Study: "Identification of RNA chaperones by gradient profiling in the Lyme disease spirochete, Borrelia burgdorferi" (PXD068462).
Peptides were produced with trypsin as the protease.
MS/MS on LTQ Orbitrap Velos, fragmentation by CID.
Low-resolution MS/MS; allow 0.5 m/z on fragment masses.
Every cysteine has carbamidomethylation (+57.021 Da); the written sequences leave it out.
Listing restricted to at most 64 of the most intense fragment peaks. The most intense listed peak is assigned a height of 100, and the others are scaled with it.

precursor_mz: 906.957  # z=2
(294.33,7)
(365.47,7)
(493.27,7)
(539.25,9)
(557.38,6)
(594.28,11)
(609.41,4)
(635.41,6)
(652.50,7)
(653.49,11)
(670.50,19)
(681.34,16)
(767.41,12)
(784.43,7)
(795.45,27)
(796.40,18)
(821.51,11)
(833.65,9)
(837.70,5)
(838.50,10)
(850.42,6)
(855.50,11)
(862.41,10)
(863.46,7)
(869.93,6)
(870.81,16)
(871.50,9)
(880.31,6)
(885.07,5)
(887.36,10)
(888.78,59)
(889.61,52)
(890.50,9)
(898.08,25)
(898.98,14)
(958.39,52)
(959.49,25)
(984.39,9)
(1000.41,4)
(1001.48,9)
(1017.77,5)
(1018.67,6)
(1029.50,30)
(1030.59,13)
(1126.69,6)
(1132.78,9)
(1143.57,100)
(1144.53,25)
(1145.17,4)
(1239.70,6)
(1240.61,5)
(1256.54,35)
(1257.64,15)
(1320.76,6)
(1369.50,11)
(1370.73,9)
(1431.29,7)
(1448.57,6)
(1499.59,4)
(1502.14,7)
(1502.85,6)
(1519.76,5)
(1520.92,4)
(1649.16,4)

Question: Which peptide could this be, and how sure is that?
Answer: LSNELLNAYNSTGAAFK
Estimated probability: 99%

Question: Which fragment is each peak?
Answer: y(2) at 294.33, y(5) at 493.27, y(6) at 594.28, y(7) at 681.34, y(8) at 795.45, y(9) at 958.39, y(10) at 1029.50, y(11) at 1143.57, y(12) at 1256.54, y(13) at 1369.50, y(16)++ at 850.42, b(5) at 557.38, b(6) at 670.50, b(7) at 784.43, b(8) at 855.50, b(9) at 1018.67, b(10) at 1132.78, b(12) at 1320.76, b(14) at 1448.57, b(15) at 1519.76, y(11)-NH3 at 1126.69, y(12)-NH3 at 1239.70, b(5)-H2O at 539.25, b(6)-H2O at 652.50, b(6)-NH3 at 653.49, b(7)-NH3 at 767.41, b(8)-NH3 at 838.50, b(9)-H2O at 1000.41, b(9)-NH3 at 1001.48, b(15)-NH3 at 1502.85, prec-H2O++ at 898.08, y(9) iso1 at 959.49, y(10) iso1 at 1030.59, y(11) iso1 at 1144.53, y(12)-NH3 iso1 at 1240.61, y(12) iso1 at 1257.64, b(15) iso1 at 1520.92

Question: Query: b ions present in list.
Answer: b5, b6, b7, b8, b9, b10, b12, b14 and b15.

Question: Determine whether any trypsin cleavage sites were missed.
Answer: The peptide contains none.

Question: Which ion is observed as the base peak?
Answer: The ion y(11) accounts for m/z 1143.57: the last 11 residues (NAYNSTGAAFK), charge 1+.